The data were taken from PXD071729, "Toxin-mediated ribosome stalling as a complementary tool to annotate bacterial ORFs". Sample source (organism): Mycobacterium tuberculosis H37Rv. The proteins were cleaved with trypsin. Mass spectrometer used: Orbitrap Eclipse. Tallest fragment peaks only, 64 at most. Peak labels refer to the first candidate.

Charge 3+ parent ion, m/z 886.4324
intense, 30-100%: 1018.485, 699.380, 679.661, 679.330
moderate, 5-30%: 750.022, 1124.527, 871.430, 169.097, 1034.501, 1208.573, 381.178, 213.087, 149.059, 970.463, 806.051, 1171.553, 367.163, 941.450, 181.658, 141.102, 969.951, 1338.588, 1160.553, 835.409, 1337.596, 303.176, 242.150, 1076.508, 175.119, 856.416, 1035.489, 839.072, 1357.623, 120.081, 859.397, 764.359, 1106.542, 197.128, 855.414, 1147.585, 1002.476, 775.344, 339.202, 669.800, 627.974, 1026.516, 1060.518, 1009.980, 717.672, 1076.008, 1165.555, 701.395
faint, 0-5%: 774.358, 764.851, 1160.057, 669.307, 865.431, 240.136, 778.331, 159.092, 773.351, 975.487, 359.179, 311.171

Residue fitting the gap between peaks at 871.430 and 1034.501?
The gap comes to 163.071. The residue that fits is tyrosine (Y), residue mass 163.063.

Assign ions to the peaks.
y1+ (175.119) | y2+ (303.176) | y6+ (699.380) | y8+ (871.430) | y9+ (1034.501) | y10+ (1171.553) | y11+ (1357.623) | y11++ (679.330) | y15++ (835.409) | y17++ (941.450) | y18++ (969.951) | y19++ (1018.485) | y20++ (1076.008) | y21++ (1124.527) | y22++ (1160.057) | y23++ (1208.573) | y23+++ (806.051) | y24+++ (839.072) | b3+ (242.150) | b4+ (339.202) | y19-NH3++ (1009.980) | b11-H2O+ (970.463) | internal PA-CO (141.102) | internal PA (169.097) | internal VP (197.128) | internal PD (213.087) | internal PDPG (367.163) | internal PAPD (381.178) | immonium W (159.092) | y20++ isotope (1076.508) | y22++ isotope (1160.553)

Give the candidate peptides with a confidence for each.
AAVPAPDPGPDAGAIWHYGDPLGEQR
Certainty: 99%